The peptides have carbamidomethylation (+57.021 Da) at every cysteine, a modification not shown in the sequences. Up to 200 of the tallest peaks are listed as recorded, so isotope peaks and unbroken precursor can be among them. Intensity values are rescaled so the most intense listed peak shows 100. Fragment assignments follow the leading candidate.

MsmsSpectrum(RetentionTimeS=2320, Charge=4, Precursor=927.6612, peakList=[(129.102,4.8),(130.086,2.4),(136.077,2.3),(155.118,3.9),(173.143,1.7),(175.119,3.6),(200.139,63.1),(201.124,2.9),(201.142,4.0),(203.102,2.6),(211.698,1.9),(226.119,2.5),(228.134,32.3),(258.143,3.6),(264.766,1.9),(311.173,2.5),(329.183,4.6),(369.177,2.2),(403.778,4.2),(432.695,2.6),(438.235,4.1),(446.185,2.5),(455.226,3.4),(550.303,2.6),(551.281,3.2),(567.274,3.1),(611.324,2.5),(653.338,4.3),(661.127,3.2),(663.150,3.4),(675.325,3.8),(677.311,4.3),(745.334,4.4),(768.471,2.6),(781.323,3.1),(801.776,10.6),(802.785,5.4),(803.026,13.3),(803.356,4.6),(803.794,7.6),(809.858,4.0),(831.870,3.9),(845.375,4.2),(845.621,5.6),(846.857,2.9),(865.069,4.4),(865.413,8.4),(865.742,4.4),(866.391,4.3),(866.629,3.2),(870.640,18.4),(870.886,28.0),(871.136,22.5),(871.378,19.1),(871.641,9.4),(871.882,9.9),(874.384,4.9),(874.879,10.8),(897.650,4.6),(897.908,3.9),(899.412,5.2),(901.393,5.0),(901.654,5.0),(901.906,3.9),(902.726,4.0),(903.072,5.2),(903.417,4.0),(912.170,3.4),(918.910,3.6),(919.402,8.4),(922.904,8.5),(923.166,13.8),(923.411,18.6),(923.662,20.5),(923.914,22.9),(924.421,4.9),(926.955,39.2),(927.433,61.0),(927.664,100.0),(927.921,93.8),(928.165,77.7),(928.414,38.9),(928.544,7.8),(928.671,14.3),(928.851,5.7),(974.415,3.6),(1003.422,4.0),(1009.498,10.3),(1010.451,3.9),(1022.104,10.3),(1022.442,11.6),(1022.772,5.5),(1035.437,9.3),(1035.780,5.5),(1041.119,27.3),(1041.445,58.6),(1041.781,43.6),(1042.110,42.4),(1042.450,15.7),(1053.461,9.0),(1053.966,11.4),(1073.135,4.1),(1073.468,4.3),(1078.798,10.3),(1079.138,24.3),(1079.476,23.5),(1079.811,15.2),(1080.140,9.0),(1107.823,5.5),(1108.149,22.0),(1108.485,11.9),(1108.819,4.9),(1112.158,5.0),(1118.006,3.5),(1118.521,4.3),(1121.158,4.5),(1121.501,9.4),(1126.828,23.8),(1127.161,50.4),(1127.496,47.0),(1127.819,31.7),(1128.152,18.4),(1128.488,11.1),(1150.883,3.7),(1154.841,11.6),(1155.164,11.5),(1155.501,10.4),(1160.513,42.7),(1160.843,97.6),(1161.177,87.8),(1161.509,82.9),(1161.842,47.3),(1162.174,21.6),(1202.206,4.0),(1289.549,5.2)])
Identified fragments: y3 at 438.235; y4 at 567.274; y14^2+ at 874.384; y16^2+ at 974.415; y18^2+ at 1053.461; y19^3+ at 745.334; y23^2+ at 1289.549; y24^3+ at 902.726; y28^3+ at 1022.104; y29^3+ at 1041.119; y30^3+ at 1078.798; y31^3+ at 1107.823; y32^3+ at 1126.828; y32^4+ at 845.375; y33^3+ at 1160.513; b2 at 228.134; b3 at 329.183; y1-H2O at 129.102; y1-NH3 at 130.086; y2-NH3 at 258.143; b3-H2O at 311.173; b4-NH3 at 369.177; b5-H2O at 455.226; a2 at 200.139; precursor-H2O^4+ at 922.904; precursor-NH3^4+ at 923.166; immonium Y at 136.077; a2 M+1 at 201.142; y32^4+ M+1 at 845.621; y14^2+ M+1 at 874.879; precursor-NH3^4+ M+1 at 923.411; precursor-NH3^4+ M+2 at 923.662; precursor-NH3^4+ M+3 at 923.914; y28^3+ M+1 at 1022.442; y28^3+ M+2 at 1022.772; y29^3+ M+1 at 1041.445; y29^3+ M+2 at 1041.781; y29^3+ M+3 at 1042.110; y18^2+ M+1 at 1053.966; y30^3+ M+1 at 1079.138; y30^3+ M+2 at 1079.476; y30^3+ M+3 at 1079.811; y31^3+ M+1 at 1108.149; y31^3+ M+2 at 1108.485; y31^3+ M+3 at 1108.819; y32^3+ M+1 at 1127.161; y32^3+ M+2 at 1127.496; y33^3+ M+1 at 1160.843; y33^3+ M+2 at 1161.177; y33^3+ M+3 at 1161.509
Peptide candidates:
* NLTGSLGGGEDKGDGDKSAAEAQGMSREEYEEYQK picked at isotope +1 (0.90)
Modifications: none
Molecular formula: C151H236N44O63S
Matched intensity: 51%
Source protein: Complexin-3 (CPLX3, Q8WVH0)
Residues: 15-49
Organism: Homo sapiens
Residues the ladder does not order: N1-L2, G8-D11, G13-D16, S18-A19, A20-E21, A22-E31, Y33-K35

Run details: Source organism: Homo sapiens. Proteins were subjected to digestion with trypsin. These are HCD spectra.